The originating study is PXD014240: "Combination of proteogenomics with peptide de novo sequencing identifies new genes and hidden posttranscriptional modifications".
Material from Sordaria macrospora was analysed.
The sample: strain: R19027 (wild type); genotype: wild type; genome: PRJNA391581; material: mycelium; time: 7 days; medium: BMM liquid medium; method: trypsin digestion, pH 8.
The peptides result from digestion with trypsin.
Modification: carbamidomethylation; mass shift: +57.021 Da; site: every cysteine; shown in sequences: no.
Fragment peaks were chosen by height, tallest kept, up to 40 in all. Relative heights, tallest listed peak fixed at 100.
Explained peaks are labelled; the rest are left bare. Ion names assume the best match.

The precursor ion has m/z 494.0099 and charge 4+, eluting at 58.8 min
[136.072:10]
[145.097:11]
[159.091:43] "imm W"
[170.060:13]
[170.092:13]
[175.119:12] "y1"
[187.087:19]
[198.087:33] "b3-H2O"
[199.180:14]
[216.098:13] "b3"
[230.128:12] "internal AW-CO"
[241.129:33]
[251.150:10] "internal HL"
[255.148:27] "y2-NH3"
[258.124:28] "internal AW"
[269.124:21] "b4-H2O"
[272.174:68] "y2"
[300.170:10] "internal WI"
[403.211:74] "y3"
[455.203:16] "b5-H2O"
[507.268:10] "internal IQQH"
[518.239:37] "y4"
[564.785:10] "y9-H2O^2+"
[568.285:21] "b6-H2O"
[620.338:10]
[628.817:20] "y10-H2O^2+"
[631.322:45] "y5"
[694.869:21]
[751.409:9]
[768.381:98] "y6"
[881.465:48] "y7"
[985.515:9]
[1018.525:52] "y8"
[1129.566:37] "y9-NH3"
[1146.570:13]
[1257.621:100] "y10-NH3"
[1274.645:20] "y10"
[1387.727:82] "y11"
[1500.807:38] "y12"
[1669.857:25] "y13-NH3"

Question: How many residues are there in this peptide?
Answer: The peptide is 17 residues long.

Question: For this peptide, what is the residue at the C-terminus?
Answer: The residue is arginine (R).

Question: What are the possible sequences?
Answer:
- GGTAWIIQQHLHLDMPR (confidence 99%)

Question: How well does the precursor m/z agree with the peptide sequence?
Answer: With a calculated m/z of 494.0098, the error comes to +0.2 ppm.